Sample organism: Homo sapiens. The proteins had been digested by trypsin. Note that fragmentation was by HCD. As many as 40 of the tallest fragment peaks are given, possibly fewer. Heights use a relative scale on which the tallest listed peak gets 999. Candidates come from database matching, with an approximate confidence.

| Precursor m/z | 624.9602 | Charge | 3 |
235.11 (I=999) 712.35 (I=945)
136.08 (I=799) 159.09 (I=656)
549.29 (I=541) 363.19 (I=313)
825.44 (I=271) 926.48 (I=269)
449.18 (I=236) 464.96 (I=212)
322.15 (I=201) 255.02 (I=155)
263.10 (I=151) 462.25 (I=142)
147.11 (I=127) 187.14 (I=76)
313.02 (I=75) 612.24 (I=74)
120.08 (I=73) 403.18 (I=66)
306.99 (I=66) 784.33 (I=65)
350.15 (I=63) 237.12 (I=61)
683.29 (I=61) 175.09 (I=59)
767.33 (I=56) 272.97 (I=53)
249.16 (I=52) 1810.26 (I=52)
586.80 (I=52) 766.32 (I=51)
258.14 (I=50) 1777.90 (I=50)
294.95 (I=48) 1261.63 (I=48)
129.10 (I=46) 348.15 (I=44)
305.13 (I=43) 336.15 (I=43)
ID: DFWYATYTLYSVSEK, 99%
Mods: none | Theoretical neutral mass: 1871.8618 Da | Source protein: Gamma-tubulin complex component 5 (TUBGCP5, Q96RT8) | Protein positions: 506-520 | Taxon: Homo sapiens
Fragment ions:
- 120.08: F immonium
- 129.10: y1-H2O
- 136.08: Y immonium
- 147.11: y1
- 159.09: W immonium
- 235.11: a2
- 258.14: y2-H2O
- 263.10: b2
- 322.15: WY-CO internal
- 336.15: YAT internal
- 350.15: WY internal
- 363.19: y3
- 403.18: SVSE internal
- 449.18: b3
- 462.25: y4
- 549.29: y5
- 586.80: y10-H2O++
- 612.24: b4
- 683.29: b5
- 712.35: y6
- 766.32: b6-H2O
- 784.33: b6
- 825.44: y7
- 926.48: y8
- 1261.63: y11